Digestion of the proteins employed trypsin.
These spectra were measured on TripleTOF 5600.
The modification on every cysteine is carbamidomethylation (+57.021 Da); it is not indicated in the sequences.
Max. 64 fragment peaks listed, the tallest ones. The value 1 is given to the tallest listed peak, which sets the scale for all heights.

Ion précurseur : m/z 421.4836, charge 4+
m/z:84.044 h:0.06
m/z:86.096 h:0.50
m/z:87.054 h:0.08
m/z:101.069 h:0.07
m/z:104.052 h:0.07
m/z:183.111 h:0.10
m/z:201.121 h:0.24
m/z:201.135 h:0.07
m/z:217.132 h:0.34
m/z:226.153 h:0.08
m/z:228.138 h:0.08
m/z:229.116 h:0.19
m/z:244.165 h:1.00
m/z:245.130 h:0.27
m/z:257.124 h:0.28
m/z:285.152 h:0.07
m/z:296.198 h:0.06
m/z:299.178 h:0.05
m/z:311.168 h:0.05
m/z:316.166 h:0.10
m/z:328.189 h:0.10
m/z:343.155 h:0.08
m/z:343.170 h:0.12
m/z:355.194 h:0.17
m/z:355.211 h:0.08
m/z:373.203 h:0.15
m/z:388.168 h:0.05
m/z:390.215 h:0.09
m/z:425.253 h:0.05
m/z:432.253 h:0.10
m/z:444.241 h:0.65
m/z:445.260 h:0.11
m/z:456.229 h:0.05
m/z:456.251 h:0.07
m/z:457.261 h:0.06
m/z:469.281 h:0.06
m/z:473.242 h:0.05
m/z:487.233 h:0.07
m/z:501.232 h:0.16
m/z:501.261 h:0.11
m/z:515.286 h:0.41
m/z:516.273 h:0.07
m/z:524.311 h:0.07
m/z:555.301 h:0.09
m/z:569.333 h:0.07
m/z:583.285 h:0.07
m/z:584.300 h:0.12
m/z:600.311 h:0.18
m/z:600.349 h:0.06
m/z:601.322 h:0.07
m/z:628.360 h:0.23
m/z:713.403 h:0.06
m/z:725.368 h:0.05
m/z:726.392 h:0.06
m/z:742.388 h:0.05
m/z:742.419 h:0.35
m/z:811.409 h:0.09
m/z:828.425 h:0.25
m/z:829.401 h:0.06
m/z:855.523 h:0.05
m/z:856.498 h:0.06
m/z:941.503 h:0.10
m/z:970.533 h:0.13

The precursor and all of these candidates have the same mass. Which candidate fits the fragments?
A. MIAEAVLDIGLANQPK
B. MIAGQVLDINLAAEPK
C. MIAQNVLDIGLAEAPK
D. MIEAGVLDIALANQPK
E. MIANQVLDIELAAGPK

B, which is MIAGQVLDINLAAEPK. Match counts for b and y ions: 3 for A, 13 for B, 7 for C, 3 for D and 4 for E.

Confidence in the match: 99%
Ions assigned:
imm(E-H2O) 84.044
imm(L/I) 86.096
imm(N) 87.054
imm(Q) 101.069
imm(M) 104.052
internal-LD-CO 201.121
a(2) 217.132
y(2)-H2O 226.153
internal-LD 229.116
y(2) 244.165
b(2) 245.130
internal-AGQ 257.124
internal-GQV 285.152
b(3) 316.166
y(3)-H2O 355.194
y(3) 373.203
y(4) 444.241
y(5) 515.286
b(6)-NH3 583.285
b(6) 600.311
y(6) 628.360
b(7) 713.403
y(7)-NH3 725.368
y(7) 742.419
b(8)-NH3 811.409
b(8) 828.425
b(9) 941.503
y(9) 970.533